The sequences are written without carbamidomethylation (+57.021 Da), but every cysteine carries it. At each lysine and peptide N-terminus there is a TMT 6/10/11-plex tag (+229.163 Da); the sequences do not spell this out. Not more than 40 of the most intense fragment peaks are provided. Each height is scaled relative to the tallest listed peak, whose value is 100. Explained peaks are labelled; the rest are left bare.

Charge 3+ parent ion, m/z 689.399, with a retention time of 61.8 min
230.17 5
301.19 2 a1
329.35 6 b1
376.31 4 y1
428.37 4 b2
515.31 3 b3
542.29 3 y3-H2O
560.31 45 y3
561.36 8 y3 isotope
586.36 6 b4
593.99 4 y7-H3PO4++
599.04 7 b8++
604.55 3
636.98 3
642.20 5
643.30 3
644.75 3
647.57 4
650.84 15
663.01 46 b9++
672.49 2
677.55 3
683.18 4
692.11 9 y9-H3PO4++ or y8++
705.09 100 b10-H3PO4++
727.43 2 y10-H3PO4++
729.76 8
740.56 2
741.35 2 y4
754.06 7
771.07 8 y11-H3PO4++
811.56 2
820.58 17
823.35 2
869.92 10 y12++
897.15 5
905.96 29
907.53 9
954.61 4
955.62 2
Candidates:
1. VVSAPVGKET[+79.9663]PSK [high, 99%]
Mods: phosphorylation on T10
Molecular formula: C81[13C]12H160N18[15N]3O28P
Calculated mass: 2065.1793 Da
Bond coverage: 8 of 12
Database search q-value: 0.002
Source protein: Origin recognition complex subunit 2 (ORC2, Q13416)
Precursor neutral mass: 2065.175 Da

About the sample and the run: Sample origin: Homo sapiens. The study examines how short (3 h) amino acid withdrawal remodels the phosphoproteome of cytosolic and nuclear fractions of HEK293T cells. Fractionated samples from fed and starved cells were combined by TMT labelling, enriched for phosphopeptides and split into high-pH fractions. Conditions of this sample: strain: HEK293T; material: cells; extract: phosphopeptide enrichment (Fe-NTA); fraction: 1. The digesting enzyme was trypsin. Instrument: Orbitrap Fusion Lumos (fragmentation by CID). The fragment scans are low resolution (about ±0.5 m/z).